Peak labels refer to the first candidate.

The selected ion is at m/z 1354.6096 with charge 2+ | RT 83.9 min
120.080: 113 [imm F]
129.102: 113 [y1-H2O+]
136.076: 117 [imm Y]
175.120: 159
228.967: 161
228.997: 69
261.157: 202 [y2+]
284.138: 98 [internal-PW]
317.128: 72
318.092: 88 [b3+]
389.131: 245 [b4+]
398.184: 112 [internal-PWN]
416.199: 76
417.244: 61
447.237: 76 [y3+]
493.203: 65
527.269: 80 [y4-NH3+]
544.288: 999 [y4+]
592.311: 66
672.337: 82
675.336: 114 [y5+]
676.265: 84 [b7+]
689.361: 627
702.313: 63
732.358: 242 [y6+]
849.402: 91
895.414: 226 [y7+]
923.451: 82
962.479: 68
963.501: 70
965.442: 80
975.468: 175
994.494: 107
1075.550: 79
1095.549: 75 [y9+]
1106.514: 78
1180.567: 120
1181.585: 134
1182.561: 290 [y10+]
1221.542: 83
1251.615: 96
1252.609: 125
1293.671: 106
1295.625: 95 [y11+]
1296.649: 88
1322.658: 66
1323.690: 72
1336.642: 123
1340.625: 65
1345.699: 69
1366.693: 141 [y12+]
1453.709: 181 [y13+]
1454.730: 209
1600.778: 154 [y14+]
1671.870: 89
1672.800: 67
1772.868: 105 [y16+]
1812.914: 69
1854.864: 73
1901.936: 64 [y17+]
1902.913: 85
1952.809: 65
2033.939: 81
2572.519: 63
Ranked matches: {"DSDAVGMMETAFSALSSIYGMPWNK": "99%"}
PTMs: none | Matched intensity: 48% | Bonds covered: 17 of 24 | Precursor neutral mass: 2707.205 Da | Residues whose order the peaks leave open: D1-D3, V5-M7, T10-A11, S17-I18, N24-K25

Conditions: Recorded for this sample: organism: Metallosphaera javensis; material: whole cells; treatment: none (host monoculture). Peptides were generated by digestion with trypsin. Peptides were fragmented with HCD and the spectra were recorded on Orbitrap Exploris 480.